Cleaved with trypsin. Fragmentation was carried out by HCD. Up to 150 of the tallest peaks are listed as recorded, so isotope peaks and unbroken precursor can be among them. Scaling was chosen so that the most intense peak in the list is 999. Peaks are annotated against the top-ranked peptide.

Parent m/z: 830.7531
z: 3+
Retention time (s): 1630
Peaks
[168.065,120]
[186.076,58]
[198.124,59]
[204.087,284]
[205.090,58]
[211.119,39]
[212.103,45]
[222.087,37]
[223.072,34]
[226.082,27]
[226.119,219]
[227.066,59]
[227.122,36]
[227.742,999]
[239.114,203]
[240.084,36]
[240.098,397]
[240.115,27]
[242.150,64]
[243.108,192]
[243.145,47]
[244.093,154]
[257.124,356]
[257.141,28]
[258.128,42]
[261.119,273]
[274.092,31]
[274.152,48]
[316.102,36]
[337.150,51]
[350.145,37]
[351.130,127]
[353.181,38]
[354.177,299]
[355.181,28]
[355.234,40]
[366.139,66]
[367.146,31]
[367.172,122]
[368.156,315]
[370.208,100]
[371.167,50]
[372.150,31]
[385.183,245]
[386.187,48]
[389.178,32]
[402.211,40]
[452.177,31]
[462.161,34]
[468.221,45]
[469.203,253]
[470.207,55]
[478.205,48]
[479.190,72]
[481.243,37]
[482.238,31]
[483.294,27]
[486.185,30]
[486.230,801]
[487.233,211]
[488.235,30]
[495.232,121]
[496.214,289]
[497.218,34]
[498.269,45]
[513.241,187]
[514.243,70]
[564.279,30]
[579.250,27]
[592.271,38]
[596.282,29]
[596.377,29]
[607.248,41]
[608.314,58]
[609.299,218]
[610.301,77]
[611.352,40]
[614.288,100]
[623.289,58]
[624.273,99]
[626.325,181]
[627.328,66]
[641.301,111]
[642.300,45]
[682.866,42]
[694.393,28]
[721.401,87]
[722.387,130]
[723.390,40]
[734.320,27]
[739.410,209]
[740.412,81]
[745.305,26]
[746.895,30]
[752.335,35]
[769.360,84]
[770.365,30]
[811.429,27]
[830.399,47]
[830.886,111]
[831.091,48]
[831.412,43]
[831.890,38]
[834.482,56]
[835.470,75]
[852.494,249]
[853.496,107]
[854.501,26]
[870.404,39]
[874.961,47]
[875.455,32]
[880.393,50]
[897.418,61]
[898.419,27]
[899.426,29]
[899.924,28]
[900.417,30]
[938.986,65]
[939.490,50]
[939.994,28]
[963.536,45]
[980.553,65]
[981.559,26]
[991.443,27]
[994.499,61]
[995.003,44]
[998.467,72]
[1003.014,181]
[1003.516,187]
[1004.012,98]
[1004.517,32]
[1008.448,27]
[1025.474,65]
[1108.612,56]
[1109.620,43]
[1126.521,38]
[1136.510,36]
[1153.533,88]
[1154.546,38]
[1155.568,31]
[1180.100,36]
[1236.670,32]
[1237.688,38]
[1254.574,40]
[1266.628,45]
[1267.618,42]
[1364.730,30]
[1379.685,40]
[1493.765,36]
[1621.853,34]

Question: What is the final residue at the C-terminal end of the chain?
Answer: Residue: asparagine (N).

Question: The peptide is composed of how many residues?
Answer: Peptide length = 20 residues.

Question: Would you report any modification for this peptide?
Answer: Negative.

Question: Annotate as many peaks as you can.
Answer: y4 at 486.23, b2-NH3 at 240.10, b2 at 257.12, b3-NH3 at 368.16, int(QQP) at 354.18, b4-NH3 at 496.21, y2 at 261.12, y4-NH3 at 469.20, b7 at 852.49, b3 at 385.18, int(QP) at 226.12, b5-NH3 at 609.30, y4 M+1 at 487.23, b6 at 739.41, b2-H2O at 239.11, y2-H2O at 243.11, b4 at 513.24, b5 at 626.33, y2-NH3 at 244.09, b6-NH3 at 722.39, b3-H2O at 367.17, b4-H2O at 495.23, b7 M+1 at 853.50, y5 at 614.29, int(QQL) at 370.21, b6-H2O at 721.40, b6 M+1 at 740.41, b5-NH3 M+1 at 610.30, b7-NH3 at 835.47, y8 at 998.47, b4 M+1 at 514.24, b5 M+1 at 627.33, b8 at 980.55, int(QL) at 242.15, int(QP-CO) at 198.12, b5-H2O at 608.31, b9 at 1108.61, b7-H2O at 834.48, y4-NH3 M+1 at 470.21, y3-H2O at 371.17, b3 M+1 at 386.19, int(QQQL) at 498.27, y4-H2O at 468.22, b9 M+1 at 1109.62, b2 M+1 at 258.13, y10 at 1254.57, int(QLL) at 355.23, b6-NH3 M+1 at 723.39, y7 at 870.40, y9 at 1126.52, int(QP) M+1 at 227.12, b4-NH3 M+1 at 497.22, b10 at 1236.67, y3 at 389.18, int(QQQP) at 482.24, y3-NH3 at 372.15, b11 at 1364.73, y4 M+2 at 488.24, int(QQP) M+1 at 355.18, int(QQLL) at 483.29, b2-H2O M+1 at 240.12, b7 M+2 at 854.50, b8 M+1 at 981.56

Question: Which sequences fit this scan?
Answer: QQQQLLIQQQQQQQQQPQQN (99%)

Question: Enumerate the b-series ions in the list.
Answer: b2, b3, b4, b5, b6, b7, b8, b9, b10 and b11.

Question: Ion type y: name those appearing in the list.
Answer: y2, y3, y4, y5, y7, y8, y9 and y10.

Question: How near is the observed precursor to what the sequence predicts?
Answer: By calculation the m/z is 830.7530, which means an error of +0.1 ppm.